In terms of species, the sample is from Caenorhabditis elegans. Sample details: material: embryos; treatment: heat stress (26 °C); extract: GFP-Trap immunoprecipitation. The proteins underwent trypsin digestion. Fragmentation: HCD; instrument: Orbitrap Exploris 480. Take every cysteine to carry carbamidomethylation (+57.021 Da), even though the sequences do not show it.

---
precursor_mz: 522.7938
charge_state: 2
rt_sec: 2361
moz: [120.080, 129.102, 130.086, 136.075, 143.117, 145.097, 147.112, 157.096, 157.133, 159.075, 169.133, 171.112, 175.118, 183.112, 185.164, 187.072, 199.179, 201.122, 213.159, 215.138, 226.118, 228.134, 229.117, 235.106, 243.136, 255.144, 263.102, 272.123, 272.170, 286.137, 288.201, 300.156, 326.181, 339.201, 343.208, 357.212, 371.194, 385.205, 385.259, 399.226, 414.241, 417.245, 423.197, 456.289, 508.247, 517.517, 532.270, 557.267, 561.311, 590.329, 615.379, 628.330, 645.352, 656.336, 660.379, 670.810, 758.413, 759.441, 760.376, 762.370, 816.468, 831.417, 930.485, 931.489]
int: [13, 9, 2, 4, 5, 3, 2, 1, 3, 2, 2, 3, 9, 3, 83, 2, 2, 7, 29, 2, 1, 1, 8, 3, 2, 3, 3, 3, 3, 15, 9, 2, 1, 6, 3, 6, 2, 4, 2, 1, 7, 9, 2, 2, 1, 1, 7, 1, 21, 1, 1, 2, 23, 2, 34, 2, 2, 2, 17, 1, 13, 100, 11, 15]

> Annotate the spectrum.
m/z 120.08: imm. F
m/z 175.12: y1
m/z 201.12: a2
m/z 229.12: b2
m/z 255.14: y2-NH3
m/z 272.12: int. DGV
m/z 272.17: y2
m/z 286.14: b3
m/z 326.18: y3-NH3
m/z 343.21: y3
m/z 357.21: a4
m/z 385.21: b4
m/z 414.24: y4
m/z 417.25: int. VVFA
m/z 561.31: y5
m/z 660.38: y6
m/z 759.44: y7
m/z 816.47: y8
m/z 931.49: y9

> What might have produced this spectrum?
LDGVVFAAPR
Chance of being right: 99%

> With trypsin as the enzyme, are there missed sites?
No missed sites.

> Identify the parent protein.
FErroChelatase-Like (fecl-1, G5EBW5), residues 227 to 236.

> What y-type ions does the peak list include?
y1, y2, y3, y4, y5, y6, y7, y8 and y9.

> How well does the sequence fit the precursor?
The deviation from the calculated m/z of 522.7955 is -3.2 ppm.